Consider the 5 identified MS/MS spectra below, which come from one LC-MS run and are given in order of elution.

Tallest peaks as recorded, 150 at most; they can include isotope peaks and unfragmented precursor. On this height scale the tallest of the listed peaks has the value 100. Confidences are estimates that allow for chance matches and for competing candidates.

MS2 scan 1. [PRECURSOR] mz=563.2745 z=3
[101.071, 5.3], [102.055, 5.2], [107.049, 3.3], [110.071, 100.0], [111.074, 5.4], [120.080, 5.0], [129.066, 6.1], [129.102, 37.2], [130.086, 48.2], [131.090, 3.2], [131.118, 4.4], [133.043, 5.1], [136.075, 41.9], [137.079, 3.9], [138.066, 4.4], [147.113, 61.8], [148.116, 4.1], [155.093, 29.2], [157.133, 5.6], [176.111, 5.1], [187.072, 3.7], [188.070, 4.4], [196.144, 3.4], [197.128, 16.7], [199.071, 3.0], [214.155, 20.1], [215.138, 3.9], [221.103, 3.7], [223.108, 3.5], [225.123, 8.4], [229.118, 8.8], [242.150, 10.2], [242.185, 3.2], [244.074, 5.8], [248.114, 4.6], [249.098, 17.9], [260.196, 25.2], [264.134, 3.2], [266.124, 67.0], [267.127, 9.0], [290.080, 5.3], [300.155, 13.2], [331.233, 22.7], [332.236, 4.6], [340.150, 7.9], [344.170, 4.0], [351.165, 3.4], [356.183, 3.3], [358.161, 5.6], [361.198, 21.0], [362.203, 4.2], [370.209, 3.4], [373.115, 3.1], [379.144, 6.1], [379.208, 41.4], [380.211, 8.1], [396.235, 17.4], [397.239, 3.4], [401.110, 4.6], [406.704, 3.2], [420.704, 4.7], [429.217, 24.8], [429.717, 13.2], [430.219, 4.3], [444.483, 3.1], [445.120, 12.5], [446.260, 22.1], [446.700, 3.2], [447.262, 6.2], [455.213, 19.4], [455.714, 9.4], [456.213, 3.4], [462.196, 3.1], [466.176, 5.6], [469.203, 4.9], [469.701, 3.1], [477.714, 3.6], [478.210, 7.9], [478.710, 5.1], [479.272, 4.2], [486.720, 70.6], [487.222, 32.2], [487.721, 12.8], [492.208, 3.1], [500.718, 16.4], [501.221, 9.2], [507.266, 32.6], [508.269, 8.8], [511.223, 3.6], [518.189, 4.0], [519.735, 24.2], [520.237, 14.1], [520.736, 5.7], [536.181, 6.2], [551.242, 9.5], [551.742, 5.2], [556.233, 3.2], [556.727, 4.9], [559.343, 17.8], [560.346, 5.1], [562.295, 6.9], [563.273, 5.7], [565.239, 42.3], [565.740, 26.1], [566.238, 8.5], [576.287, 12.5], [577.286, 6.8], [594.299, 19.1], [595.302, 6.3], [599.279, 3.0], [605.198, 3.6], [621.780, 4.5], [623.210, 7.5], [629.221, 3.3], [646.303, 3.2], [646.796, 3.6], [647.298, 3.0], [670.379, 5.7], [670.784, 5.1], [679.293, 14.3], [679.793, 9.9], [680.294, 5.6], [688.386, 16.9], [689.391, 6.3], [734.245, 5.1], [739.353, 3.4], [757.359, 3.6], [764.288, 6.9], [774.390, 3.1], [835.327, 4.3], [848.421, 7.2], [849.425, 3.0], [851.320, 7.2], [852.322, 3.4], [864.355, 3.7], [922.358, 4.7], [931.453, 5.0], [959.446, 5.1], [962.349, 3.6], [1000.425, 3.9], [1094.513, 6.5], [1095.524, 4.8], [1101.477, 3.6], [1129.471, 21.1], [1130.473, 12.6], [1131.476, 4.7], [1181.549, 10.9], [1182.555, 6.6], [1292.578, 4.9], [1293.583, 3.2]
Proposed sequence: HQIQSYT[Dehydrated]C[Carbamidomethyl]EIDALK (0.90)
Mods: dehydration on T7 and carbamidomethylation on C8; Share of listed intensity explained: 67%; From protein: Desmin (DES, P17661); Organism: Homo sapiens; Precursor neutral mass: 1686.802 Da
Labelled peaks: 110.07 -> imm H | 266.12 -> b2 | 147.11 -> y1 | 130.09 -> y1-NH3 | 565.24 -> b9²⁺ | 136.08 -> imm Y | 379.21 -> b3 | 129.10 -> y1-H2O | 507.27 -> b4 | 565.74 -> b9²⁺ M+1 | 260.20 -> y2 | 331.23 -> y3 | 446.26 -> y4 | 1129.47 -> b9 | 361.20 -> b3-H2O | 214.16 -> internal QI-CO | 594.30 -> b5 | 249.10 -> b2-NH3 | 559.34 -> y5 | 688.39 -> y6 | 500.72 -> b8²⁺ | 679.29 -> b11²⁺ | 300.16 -> internal IDA | 1130.47 -> b9 M+1 | 576.29 -> b5-H2O | 1181.55 -> y10 | 242.15 -> internal QI | 679.79 -> b11²⁺ M+1 | 501.22 -> b8²⁺ M+1 | 267.13 -> b2 M+1 | 508.27 -> b4 M+1 | 229.12 -> internal ID | 566.24 -> b9²⁺ M+2 | 380.21 -> b3 M+1 | 340.15 -> internal EID-H2O | 848.42 -> y7 | 577.29 -> b5-H2O M+1 | 1182.56 -> y10 M+1 | 1094.51 -> y9 | 595.30 -> b5 M+1 | 689.39 -> y6 M+1 | 536.18 -> internal YT[Dehydrated]C[Carbamidomethyl]E | 447.26 -> y4 M+1 | 244.07 -> internal T[Dehydrated]C[Carbamidomethyl] | 670.38 -> y6-H2O | 563.27 -> parent³⁺ | 358.16 -> internal EID | 680.29 -> b11²⁺ M+2 | 111.07 -> imm H M+1 | 290.08 -> internal C[Carbamidomethyl]E | 101.07 -> imm Q | 102.06 -> imm E | 560.35 -> y5 M+1 | 670.78 -> b11-NH3²⁺ | 133.04 -> imm C(cam) | 931.45 -> y8 | 556.73 -> b9-NH3²⁺ | 1292.58 -> y11-NH3 | 1095.52 -> y9 M+1 | 420.70 -> b7²⁺ | 1131.48 -> b9 M+2 | 332.24 -> y3 M+1 | 248.11 -> b2-H2O | 621.78 -> b10²⁺ | 479.27 -> a4 | 362.20 -> b3-H2O M+1 | 148.12 -> y1 M+1 | 518.19 -> internal C[Carbamidomethyl]EID | 137.08 -> imm Y M+1 | 1000.43 -> b8 | 187.07 -> internal DA | 1101.48 -> a9 | 757.36 -> b6 | 646.80 -> y11-NH3²⁺ | 739.35 -> b6-H2O | 370.21 -> internal QIQ | 242.19 -> y2-H2O | 131.09 -> y1-NH3 M+1 | 1293.58 -> y11-NH3 M+1 | 556.23 -> b9-H2O²⁺ | 646.30 -> y11-H2O²⁺ | 492.21 -> b8-NH3²⁺ | 373.12 -> internal T[Dehydrated]C[Carbamidomethyl]E | 462.20 -> internal QSYT[Dehydrated] | 647.30 -> y11-NH3²⁺ M+1 | 849.43 -> y7 M+1

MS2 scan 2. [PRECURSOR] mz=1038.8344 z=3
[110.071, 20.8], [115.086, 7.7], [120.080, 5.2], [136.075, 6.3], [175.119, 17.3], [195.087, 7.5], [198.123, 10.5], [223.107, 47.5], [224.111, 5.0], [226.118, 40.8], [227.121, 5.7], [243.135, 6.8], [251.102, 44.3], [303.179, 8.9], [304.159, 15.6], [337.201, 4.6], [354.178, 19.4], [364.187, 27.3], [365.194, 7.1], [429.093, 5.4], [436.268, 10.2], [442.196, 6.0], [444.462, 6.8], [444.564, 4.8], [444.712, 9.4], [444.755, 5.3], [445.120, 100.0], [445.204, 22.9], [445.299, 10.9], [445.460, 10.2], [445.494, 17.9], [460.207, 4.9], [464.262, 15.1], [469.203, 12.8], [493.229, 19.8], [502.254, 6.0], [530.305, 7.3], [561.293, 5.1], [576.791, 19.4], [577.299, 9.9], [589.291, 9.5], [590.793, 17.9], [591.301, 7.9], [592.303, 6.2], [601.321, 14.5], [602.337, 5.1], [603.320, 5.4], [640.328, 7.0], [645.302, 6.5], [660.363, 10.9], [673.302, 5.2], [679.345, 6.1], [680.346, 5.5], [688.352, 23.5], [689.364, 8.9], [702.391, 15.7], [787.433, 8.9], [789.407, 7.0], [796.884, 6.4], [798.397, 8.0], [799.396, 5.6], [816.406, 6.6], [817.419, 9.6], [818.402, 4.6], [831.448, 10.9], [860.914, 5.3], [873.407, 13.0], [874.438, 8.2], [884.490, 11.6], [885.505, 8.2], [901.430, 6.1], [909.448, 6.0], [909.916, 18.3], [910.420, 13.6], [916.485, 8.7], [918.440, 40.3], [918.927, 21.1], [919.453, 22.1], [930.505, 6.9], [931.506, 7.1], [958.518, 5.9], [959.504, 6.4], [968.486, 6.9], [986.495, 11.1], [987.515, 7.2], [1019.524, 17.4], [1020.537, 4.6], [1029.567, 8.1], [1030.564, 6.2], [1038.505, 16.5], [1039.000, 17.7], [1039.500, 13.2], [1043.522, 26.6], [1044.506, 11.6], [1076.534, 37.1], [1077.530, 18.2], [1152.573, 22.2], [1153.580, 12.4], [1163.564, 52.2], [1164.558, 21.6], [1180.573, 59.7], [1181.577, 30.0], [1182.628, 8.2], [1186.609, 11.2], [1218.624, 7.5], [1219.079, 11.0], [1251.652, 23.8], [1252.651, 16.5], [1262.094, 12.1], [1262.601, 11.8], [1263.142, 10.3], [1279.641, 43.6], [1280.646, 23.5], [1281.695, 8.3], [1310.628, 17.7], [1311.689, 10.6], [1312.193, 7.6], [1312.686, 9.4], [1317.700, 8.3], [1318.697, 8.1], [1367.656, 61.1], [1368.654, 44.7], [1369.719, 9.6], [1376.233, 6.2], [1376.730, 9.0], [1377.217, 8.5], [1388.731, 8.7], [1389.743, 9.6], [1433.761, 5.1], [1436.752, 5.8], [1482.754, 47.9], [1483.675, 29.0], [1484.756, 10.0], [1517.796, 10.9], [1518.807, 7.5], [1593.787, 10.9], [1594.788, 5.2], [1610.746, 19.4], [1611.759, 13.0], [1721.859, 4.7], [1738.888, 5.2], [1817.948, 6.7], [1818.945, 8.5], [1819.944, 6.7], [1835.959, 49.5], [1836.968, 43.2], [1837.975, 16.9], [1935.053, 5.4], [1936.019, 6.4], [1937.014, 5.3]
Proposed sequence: SYIEVSHGLGHVPQQN[Deamidated]GFSGTSETANIQR (0.95)
Mods: deamidation on N16; Share of listed intensity explained: 48%; From protein: Synaptopodin-2 (SYNPO2, Q9UMS6); Organism: Homo sapiens; Precursor neutral mass: 3113.481 Da
Labelled peaks: 1367.66 -> y13 | 1180.57 -> b11 | 1163.56 -> y11 | 223.11 -> a2 | 1368.65 -> y13 M+1 | 251.10 -> b2 | 1279.64 -> b12 | 226.12 -> internal PQ | 918.44 -> y17²⁺ | 1076.53 -> y10 | 1181.58 -> b11 M+1 | 364.19 -> b3 | 1043.52 -> b10 | 1251.65 -> a12 | 1280.65 -> b12 M+1 | 1152.57 -> a11 | 1164.56 -> y11 M+1 | 110.07 -> imm H | 493.23 -> b4 | 1610.75 -> y15 | 354.18 -> internal PQQ | 909.92 -> y17-NH3²⁺ | 1077.53 -> y10 M+1 | 590.79 -> b11²⁺ | 1310.63 -> y12 | 1019.52 -> y9 | 175.12 -> y1 | 1252.65 -> a12 M+1 | 702.39 -> y6 | 910.42 -> y17-NH3²⁺ M+1 | 1611.76 -> y15 M+1 | 873.41 -> b8 | 469.20 -> internal PQQN[Deamidated] | 1153.58 -> a11 M+1 | 1262.09 -> y24²⁺ | 1262.60 -> y24²⁺ M+1 | 986.50 -> b9 | 198.12 -> internal PQ-CO | 303.18 -> y2 | 195.09 -> internal HG | 530.31 -> y4 | 365.19 -> internal HGLG | 640.33 -> b12²⁺ | 968.49 -> b9-H2O | 243.14 -> internal IE | 136.08 -> imm Y | 901.43 -> y8-NH3 | 227.12 -> internal PQ M+1 | 120.08 -> imm F | 224.11 -> a2 M+1

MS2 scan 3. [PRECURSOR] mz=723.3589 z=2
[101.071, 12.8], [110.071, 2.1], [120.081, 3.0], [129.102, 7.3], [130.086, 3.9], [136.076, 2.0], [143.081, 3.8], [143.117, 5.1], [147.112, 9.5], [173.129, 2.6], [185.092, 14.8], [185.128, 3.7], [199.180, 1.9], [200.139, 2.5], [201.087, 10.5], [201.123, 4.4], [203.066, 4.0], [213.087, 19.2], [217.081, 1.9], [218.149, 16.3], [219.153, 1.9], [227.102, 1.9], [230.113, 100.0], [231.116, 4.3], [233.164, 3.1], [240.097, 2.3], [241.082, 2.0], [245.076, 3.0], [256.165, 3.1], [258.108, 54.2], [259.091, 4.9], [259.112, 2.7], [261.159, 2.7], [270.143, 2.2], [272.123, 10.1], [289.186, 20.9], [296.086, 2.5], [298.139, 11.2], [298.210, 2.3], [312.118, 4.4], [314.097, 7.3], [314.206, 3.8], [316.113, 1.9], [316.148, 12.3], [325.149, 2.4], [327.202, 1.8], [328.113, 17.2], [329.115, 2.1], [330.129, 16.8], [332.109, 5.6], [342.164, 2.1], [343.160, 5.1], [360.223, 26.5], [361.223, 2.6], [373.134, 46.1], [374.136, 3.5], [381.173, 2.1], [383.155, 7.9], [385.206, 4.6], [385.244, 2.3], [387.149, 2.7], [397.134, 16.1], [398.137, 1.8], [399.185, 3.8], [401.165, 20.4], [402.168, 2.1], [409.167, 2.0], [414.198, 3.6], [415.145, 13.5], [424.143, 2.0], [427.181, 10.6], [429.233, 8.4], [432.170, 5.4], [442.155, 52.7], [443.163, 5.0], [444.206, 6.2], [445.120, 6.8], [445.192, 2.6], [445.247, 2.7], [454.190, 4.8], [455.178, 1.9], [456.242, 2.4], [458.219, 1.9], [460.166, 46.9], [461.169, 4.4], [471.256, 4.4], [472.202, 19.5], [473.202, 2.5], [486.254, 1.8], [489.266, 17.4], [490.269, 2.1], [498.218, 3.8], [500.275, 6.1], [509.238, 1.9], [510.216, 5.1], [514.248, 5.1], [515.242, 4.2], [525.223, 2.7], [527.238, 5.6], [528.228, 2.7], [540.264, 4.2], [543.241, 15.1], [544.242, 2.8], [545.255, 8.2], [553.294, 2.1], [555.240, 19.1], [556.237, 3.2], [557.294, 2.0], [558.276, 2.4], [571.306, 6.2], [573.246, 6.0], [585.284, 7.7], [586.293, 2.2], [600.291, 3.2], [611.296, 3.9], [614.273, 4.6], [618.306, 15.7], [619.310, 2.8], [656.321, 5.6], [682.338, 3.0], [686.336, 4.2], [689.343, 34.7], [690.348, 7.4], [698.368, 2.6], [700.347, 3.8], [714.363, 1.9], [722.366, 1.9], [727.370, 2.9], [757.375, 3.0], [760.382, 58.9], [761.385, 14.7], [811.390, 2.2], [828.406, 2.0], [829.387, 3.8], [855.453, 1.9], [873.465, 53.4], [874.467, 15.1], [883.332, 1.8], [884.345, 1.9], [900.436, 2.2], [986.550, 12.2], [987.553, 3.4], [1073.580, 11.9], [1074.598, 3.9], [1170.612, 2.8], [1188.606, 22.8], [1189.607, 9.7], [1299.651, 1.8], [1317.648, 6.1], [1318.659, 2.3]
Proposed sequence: [Carbamidomethyl]-AEDSLLAAEEAAAK (0.90)
Mods: carbamidomethylation on the N-terminus; Share of listed intensity explained: 73%; From protein: Isoform 6 of Tropomyosin alpha-1 chain (TPM1, P09493-6); Organism: Homo sapiens; Precursor neutral mass: 1444.703 Da
Labelled peaks: 230.11 -> a2 | 760.38 -> y8 | 258.11 -> b2 | 873.47 -> y9 | 442.16 -> b4-H2O | 460.17 -> b4 | 373.13 -> b3 | 689.34 -> y7 | 360.22 -> y4 | 1188.61 -> y12 | 289.19 -> y3 | 401.17 -> internal AAEE | 555.24 -> b5-H2O | 489.27 -> y5 | 330.13 -> internal AEE | 218.15 -> y2 | 618.31 -> y6 | 874.47 -> y9 M+1 | 761.39 -> y8 M+1 | 101.07 -> a1 | 316.15 -> internal DSL | 986.55 -> y10 | 1073.58 -> y11 | 298.14 -> internal DSL-H2O | 201.09 -> internal AE | 272.12 -> internal AAE | 1189.61 -> y12 M+1 | 147.11 -> y1 | 429.23 -> internal DSLL | 545.26 -> a5 | 690.35 -> y7 M+1 | 314.10 -> internal EDS-H2O | 129.10 -> y1-H2O | 1317.65 -> y13 | 573.25 -> b5 | 332.11 -> internal EDS | 432.17 -> a4 | 343.16 -> internal EAAA | 443.16 -> b4-H2O M+1 | 259.09 -> internal EE | 385.21 -> internal LAAE | 201.12 -> y2-NH3 | 471.26 -> y5-H2O | 461.17 -> b4 M+1 | 312.12 -> internal AEE-H2O | 231.12 -> a2 M+1 | 686.34 -> b6 | 203.07 -> internal DS | 130.09 -> y1-NH3 | 143.08 -> internal AA | 314.21 -> internal SLL | 185.13 -> internal LA | 374.14 -> b3 M+1 | 987.55 -> y10 M+1 | 600.29 -> y6-H2O | 256.17 -> internal LAA | 245.08 -> internal ED | 757.38 -> b7 | 619.31 -> y6 M+1 | 259.11 -> b2 M+1 | 445.19 -> internal EDSL | 361.22 -> y4 M+1 | 200.14 -> y2-H2O | 298.21 -> internal LLA | 1318.66 -> y13 M+1 | 385.24 -> internal SLLA | 240.10 -> b2-H2O | 402.17 -> internal AAEE M+1 | 490.27 -> y5 M+1 | 828.41 -> b8 | 241.08 -> internal EE-H2O | 219.15 -> y2 M+1 | 855.45 -> y9-H2O | 217.08 -> internal ED-CO

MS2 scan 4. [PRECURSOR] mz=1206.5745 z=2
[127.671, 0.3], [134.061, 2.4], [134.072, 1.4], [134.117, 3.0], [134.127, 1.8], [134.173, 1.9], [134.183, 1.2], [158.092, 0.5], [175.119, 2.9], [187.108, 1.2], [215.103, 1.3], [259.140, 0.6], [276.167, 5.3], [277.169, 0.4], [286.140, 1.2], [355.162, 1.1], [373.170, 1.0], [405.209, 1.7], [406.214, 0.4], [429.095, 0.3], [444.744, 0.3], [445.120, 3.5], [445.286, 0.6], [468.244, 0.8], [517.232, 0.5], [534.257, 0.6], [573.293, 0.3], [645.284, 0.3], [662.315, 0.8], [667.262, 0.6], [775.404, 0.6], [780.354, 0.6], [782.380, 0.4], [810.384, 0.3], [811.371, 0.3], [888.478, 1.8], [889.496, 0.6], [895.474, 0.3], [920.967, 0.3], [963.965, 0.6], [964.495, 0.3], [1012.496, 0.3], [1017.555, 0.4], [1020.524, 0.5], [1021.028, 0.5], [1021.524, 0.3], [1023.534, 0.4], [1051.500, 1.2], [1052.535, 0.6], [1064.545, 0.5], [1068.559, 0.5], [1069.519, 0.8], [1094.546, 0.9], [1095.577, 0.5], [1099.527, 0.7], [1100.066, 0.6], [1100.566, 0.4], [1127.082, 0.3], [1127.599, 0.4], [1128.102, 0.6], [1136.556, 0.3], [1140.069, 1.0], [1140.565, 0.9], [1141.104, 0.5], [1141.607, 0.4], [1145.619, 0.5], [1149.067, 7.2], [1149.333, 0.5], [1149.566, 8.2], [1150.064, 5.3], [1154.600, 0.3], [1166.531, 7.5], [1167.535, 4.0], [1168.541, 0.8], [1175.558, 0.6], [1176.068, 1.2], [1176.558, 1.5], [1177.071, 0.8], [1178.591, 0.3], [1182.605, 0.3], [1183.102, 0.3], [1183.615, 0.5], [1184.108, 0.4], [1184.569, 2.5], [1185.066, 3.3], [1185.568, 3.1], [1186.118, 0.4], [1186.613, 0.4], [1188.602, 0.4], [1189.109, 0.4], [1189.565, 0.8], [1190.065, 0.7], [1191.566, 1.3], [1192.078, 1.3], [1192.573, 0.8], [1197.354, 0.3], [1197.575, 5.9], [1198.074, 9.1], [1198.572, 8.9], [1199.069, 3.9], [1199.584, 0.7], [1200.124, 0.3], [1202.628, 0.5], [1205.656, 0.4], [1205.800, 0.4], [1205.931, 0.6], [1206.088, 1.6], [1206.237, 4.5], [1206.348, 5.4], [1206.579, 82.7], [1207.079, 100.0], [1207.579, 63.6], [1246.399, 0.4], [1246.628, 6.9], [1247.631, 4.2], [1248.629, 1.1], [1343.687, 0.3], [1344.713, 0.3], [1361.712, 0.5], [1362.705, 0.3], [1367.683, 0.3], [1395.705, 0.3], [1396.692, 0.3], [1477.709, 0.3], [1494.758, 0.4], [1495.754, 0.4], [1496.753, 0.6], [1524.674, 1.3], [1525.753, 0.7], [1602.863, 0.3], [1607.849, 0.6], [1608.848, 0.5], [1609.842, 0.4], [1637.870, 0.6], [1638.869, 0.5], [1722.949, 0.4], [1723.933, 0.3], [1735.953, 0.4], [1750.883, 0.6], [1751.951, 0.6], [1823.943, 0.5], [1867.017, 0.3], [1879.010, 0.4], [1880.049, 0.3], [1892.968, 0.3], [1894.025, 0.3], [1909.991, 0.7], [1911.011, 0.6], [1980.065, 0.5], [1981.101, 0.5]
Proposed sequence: DVASLSSQLQDTQELLQEETR and a sodium ion in place of a proton (+21.982 Da), position not fixed by the fragments (0.90)
From protein: Myosin-11 (MYH11, P35749); Organism: Homo sapiens; Precursor neutral mass: 2411.134 Da
Labelled peaks: 1207.08 -> parent²⁺ M+1 | 1206.58 -> parent²⁺ | 1207.58 -> parent²⁺ M+2 | 1198.07 -> parent-H2O²⁺ M+1 | 1198.57 -> parent-H2O²⁺ M+2 | 1149.57 -> y20²⁺ M+1 | 1166.53 -> b11 | 1149.07 -> y20²⁺ | 1246.63 -> y10 | 1197.58 -> parent-H2O²⁺ | 1150.06 -> y20²⁺ M+2 | 276.17 -> y2 | 1247.63 -> y10 M+1 | 1167.54 -> b11 M+1 | 1199.07 -> parent-H2O²⁺ M+3 | 175.12 -> y1 | 888.48 -> y7 | 405.21 -> y3 | 215.10 -> b2 | 1524.67 -> b14 | 187.11 -> a2 | 286.14 -> b3 | 1248.63 -> y10 M+2 | 355.16 -> b4-H2O | 373.17 -> b4 | 1140.07 -> y20-H2O²⁺ | 1140.57 -> y20-H2O²⁺ M+1 | 1168.54 -> b11 M+2 | 662.32 -> y5 | 468.24 -> b5-H2O | 1099.53 -> y19²⁺ | 259.14 -> y2-NH3 | 534.26 -> y4 | 158.09 -> y1-NH3 | 277.17 -> y2 M+1 | 406.21 -> y3 M+1 | 573.29 -> b6 | 1012.50 -> b10-NH3 | 645.28 -> y5-NH3

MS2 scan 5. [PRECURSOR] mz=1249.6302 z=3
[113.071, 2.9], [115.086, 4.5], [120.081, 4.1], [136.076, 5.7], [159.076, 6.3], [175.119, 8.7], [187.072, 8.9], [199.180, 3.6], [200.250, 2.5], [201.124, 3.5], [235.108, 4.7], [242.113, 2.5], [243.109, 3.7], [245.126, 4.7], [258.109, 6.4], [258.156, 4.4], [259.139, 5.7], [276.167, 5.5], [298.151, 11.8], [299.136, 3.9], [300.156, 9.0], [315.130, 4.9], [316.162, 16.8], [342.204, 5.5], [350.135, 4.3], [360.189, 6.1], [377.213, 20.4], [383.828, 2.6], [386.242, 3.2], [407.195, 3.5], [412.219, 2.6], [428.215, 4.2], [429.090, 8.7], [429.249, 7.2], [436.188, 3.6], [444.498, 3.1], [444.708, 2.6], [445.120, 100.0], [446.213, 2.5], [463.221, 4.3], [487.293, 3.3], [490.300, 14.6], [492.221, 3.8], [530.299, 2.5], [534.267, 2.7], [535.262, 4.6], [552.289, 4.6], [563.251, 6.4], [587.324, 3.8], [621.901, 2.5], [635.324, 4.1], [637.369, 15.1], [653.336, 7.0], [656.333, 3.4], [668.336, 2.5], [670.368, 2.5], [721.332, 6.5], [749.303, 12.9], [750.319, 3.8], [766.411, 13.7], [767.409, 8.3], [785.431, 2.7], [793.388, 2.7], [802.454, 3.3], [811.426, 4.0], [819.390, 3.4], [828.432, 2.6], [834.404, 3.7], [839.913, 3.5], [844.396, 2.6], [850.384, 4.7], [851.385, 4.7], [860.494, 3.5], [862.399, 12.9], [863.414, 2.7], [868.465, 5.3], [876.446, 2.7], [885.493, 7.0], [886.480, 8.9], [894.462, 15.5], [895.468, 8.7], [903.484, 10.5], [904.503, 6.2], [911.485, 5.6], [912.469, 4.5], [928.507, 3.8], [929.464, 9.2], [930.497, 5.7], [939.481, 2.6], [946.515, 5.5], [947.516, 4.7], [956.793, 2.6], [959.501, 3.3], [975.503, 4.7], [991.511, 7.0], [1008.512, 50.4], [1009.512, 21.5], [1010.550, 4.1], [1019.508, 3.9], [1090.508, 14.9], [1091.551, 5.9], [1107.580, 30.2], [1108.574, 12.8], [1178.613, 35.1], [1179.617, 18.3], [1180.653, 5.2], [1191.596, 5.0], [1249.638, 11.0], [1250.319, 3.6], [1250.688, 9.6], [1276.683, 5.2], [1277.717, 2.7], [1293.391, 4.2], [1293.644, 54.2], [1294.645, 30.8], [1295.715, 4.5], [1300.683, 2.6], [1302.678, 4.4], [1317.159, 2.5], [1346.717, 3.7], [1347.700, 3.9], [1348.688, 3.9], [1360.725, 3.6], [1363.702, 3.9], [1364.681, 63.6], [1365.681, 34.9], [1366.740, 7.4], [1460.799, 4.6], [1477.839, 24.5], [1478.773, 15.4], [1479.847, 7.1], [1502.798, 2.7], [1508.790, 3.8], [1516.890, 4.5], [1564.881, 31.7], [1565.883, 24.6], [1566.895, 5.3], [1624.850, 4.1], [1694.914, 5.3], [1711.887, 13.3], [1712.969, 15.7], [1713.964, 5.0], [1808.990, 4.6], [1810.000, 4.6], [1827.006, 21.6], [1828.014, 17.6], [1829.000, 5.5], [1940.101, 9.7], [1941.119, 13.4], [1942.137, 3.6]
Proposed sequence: ASRLGTTRTPSSYGAGELLDFSLADAVNQEFLTTR picked at isotope +2 (0.90)
Mods: none; Share of listed intensity explained: 42%; From protein: Desmin (DES, P17661); Organism: Homo sapiens; Precursor neutral mass: 3745.869 Da (M+2 peak)
Labelled peaks: 1364.68 -> y12 | 1293.64 -> y11 | 1008.51 -> y8 | 1178.61 -> y10 | 1365.68 -> y12 M+1 | 1294.65 -> y11 M+1 | 1107.58 -> y9 | 1009.51 -> y8 M+1 | 377.21 -> y3 | 1179.62 -> y10 M+1 | 894.46 -> y7 | 637.37 -> y5 | 490.30 -> y4 | 766.41 -> y6 | 1711.89 -> y15 | 1108.57 -> y9 M+1 | 298.15 -> b3-NH3 | 300.16 -> internal GEL | 175.12 -> y1 | 895.47 -> y7 M+1 | 767.41 -> y6 M+1 | 258.11 -> internal AGE | 159.08 -> b2 | 360.19 -> y3-NH3 | 1091.55 -> y19²⁺ | 259.14 -> y2-NH3 | 136.08 -> imm Y | 276.17 -> y2 | 342.20 -> internal LLD | 315.13 -> internal GAGE | 258.16 -> y2-H2O | 463.22 -> internal LDFS | 350.14 -> internal DFS | 120.08 -> imm F | 876.45 -> y7-H2O

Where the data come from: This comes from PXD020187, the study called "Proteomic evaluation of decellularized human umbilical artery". The analysed material came from Homo sapiens. Experimental condition: material: umbilical artery; treatment: native (not decellularized). The proteins were cleaved with trypsin. The peptide ions were fragmented by HCD; the mass spectrometer was LTQ.